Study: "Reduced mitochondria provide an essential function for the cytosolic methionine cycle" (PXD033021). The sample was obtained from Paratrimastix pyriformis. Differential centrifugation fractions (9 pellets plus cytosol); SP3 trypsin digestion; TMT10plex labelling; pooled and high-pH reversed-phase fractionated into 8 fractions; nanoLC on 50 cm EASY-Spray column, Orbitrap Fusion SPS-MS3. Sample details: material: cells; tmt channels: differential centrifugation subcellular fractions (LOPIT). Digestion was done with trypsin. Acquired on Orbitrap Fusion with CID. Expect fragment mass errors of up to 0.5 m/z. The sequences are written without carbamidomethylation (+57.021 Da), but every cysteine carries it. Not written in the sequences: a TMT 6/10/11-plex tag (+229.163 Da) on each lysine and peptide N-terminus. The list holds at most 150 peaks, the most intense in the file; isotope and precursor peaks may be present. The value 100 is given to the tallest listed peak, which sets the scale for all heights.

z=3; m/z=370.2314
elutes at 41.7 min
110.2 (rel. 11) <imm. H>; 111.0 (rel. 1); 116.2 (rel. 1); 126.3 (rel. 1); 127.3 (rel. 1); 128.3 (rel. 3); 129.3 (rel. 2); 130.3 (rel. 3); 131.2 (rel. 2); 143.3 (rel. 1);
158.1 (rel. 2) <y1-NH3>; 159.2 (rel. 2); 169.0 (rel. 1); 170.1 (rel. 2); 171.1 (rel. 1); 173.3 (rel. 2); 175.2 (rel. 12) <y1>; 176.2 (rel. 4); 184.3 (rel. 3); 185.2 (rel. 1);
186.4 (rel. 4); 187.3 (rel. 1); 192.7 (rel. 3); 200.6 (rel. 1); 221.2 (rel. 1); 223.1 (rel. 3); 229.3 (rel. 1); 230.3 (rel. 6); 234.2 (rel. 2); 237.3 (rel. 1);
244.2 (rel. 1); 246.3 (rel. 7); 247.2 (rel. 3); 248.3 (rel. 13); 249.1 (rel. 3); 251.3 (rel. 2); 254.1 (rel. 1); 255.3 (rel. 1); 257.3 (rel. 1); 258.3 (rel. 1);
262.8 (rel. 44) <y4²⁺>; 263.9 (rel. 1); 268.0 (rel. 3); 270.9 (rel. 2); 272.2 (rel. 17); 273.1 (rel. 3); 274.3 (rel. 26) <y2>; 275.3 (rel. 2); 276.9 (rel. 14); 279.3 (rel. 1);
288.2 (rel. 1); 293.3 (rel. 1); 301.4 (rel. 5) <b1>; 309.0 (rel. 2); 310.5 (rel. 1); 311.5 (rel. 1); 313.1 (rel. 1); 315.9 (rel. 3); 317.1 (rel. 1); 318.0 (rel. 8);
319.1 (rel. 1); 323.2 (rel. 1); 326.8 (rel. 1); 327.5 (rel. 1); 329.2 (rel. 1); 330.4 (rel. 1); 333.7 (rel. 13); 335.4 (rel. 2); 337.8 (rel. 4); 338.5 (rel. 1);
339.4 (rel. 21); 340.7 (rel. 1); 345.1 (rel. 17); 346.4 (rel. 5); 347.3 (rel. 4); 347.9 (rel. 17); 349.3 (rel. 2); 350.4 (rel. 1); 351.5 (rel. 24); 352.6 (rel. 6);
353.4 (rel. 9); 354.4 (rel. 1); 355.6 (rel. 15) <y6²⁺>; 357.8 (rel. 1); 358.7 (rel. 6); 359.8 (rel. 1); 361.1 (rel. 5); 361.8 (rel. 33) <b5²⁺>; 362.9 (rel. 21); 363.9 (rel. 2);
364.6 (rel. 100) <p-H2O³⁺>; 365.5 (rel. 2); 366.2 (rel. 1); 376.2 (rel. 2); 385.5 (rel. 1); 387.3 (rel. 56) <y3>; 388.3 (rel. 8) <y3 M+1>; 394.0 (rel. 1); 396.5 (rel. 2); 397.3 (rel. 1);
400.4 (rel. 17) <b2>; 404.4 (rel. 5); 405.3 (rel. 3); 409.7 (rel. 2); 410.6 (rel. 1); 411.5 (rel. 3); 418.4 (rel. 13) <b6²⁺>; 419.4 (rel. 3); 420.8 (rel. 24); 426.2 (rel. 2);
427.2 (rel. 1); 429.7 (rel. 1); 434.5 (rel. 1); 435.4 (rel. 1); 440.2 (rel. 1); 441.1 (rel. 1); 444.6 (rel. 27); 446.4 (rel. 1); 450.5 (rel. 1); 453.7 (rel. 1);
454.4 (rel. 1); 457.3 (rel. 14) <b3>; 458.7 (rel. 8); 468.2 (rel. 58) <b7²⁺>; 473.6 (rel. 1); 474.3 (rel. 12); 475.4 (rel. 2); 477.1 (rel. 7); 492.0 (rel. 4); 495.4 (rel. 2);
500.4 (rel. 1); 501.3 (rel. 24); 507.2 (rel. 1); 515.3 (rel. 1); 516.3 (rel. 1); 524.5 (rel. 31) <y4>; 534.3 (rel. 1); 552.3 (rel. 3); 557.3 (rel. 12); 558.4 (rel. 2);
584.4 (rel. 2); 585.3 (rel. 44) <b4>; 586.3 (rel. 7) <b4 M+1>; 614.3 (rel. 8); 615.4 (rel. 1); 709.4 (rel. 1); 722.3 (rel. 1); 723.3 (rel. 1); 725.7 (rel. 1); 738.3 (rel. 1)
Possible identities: {"AVGQHLVR": "near certain, 99%"}
Mods: only the fixed ones
Formula: C46[13C]4H86N15[15N]O12
Calculated mass: 1107.6716 Da
Error: +0.7 ppm
Intensity explained: 50%
Protein match: Highly reducing polyketide synthase sdnO (PAPYR_8743, A0ABQ8UFG9)
Location: 2527-2534
Organism: Paratrimastix pyriformis
Specificity: one end was not made by the enzyme
Stretches of unproven order: none